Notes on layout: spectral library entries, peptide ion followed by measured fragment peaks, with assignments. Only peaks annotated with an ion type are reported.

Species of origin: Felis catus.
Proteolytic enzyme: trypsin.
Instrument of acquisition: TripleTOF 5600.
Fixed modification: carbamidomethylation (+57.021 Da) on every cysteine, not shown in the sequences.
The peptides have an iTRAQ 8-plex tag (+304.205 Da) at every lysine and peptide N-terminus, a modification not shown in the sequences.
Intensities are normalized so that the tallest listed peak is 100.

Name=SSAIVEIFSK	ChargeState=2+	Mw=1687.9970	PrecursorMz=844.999
|m/z|Int. (%)|ion|
|:---|:---|:---|
|392.240|8|b1|
|451.326|9|y1|
|479.273|8|b2|
|538.351|6|y2|
|550.308|16|b3|
|663.394|15|b4|
|685.418|10|y3|
|762.471|11|b5|
|798.512|8|y4|
|891.493|21|b6|
|1004.609|8|b7|
|1689.000|100|precursor|
Probability: 99%

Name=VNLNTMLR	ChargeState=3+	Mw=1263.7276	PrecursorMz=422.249
|m/z|Int. (%)|ion|
|:---|:---|:---|
|158.093|31|y1-NH3|
|175.120|85|y1|
|200.139|20|internal-NL-CO|
|228.137|18|internal-NL|
|271.180|21|y2-NH3|
|288.203|32|y2|
|376.282|19|a1|
|404.277|100|b1|
|419.247|42|y3|
|518.327|76|b2|
|520.295|32|y4|
|616.329|13|y5-H2O|
|617.311|28|y5-NH3|
|634.333|52|y5|
Probability: 99%

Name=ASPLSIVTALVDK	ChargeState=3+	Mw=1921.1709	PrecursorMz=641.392
|m/z|Int. (%)|ion|
|:---|:---|:---|
|201.123|17|internal-LS|
|305.210|19|whole tag|
|376.245|53|b1|
|445.272|42|b2-H2O|
|451.314|92|y1|
|463.277|100|b2|
|566.339|87|y2|
|665.412|38|y3|
|673.416|47|b4|
|742.438|28|b5-H2O|
|760.448|81|b5|
|761.463|15|y4-NH3|
|778.487|32|y4|
|855.518|22|b6-H2O|
|873.528|91|b6|
|972.622|11|b7|
|1055.635|19|b8-H2O|
Probability: 99%

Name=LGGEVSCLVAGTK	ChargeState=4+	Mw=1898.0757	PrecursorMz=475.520
|m/z|Int. (%)|ion|
|:---|:---|:---|
|244.091|11|internal-GGE|
|305.210|33|whole tag|
|418.287|49|b1|
|451.311|56|y1|
|532.346|21|b3|
|591.369|9|y3-H2O|
|609.388|21|y3|
|633.384|10|a4|
|661.375|100|b4|
|662.399|11|y4-H2O|
|680.417|22|y4|
|760.446|14|b5|
Probability: 99%

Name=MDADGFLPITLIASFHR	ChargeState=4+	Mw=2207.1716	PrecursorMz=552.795
|m/z|Int. (%)|ion|
|:---|:---|:---|
|110.074|34|immonium H|
|175.121|59|y1|
|305.216|41|whole tag|
|312.193|55|internal-PIT|
|320.128|27|internal-DGF|
|436.252|66|b1|
|459.254|33|y3|
|546.268|47|y4|
|617.316|85|y5|
|730.409|100|y6|
|794.371|68|b5|
|944.540|93|y8|
|1057.605|34|y9|
|1154.676|57|y10|
Probability: 99%

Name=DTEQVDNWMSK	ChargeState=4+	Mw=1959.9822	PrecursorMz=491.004
|m/z|Int. (%)|ion|
|:---|:---|:---|
|104.054|17|immonium M|
|159.092|100|immonium W|
|305.211|32|whole tag|
|420.237|76|b1|
|451.315|61|y1|
|503.281|24|b2-H2O|
|521.285|27|b2|
|538.345|88|y2|
|650.323|29|b3|
|778.370|22|b4|
Probability: 99%